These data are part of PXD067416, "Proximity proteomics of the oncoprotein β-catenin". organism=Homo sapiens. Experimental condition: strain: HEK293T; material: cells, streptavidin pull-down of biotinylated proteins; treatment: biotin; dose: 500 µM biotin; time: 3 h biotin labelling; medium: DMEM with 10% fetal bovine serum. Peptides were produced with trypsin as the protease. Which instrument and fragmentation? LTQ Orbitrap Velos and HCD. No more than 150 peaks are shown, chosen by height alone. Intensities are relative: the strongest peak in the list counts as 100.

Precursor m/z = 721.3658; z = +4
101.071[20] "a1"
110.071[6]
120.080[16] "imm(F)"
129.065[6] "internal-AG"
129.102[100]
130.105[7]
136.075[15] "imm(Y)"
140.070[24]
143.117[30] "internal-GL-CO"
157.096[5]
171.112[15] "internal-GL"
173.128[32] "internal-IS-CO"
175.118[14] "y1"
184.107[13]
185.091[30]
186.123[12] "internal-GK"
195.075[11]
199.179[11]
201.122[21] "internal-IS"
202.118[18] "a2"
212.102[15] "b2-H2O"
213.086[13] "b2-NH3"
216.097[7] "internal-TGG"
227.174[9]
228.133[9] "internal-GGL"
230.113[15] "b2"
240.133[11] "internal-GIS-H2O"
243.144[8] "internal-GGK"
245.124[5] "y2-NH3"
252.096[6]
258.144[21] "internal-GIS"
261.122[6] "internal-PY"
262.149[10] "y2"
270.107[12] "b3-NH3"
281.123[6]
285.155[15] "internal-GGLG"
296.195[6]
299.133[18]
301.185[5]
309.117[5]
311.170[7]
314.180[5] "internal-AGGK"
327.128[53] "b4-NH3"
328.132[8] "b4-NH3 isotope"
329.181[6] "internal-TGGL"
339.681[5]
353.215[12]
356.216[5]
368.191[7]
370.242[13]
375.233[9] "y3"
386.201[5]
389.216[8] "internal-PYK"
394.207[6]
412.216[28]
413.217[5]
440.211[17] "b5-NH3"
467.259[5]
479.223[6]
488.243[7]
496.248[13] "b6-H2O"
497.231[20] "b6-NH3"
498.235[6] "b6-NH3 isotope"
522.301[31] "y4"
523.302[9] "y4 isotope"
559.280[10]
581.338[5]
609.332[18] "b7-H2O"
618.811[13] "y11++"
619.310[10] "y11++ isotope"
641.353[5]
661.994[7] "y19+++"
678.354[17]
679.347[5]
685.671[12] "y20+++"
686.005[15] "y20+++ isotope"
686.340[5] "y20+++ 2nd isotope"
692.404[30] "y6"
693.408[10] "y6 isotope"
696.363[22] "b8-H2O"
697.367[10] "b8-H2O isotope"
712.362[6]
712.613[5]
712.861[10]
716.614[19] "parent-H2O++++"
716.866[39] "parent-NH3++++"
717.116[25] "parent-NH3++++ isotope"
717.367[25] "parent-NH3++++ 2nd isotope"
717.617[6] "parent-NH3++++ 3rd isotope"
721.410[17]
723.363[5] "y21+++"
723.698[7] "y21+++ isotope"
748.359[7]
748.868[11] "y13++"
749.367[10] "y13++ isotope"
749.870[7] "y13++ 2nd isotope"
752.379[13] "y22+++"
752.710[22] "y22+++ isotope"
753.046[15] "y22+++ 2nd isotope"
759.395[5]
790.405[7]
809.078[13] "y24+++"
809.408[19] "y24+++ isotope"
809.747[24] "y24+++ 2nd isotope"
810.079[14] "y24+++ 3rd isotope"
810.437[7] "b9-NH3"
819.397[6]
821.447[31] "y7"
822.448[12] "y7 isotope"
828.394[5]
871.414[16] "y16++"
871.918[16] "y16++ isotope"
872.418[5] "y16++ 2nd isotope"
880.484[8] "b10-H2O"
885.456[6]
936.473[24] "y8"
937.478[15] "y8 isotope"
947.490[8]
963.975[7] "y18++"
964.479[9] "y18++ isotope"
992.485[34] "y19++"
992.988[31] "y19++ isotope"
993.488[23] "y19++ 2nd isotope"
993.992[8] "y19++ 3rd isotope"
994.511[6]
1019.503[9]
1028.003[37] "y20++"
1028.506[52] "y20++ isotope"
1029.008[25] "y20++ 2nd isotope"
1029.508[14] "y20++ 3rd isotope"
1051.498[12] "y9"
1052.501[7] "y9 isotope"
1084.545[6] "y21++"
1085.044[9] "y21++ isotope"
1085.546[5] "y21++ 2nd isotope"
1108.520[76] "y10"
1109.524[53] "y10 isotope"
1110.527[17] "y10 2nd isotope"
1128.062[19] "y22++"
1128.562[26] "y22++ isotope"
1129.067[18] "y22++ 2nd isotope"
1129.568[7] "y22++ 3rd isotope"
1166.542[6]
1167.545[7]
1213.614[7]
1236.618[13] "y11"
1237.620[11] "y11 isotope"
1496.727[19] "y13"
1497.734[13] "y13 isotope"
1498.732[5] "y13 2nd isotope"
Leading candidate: QTGGLGISIAGGKGSTPYKGDDEGIFISR at M+1, 40%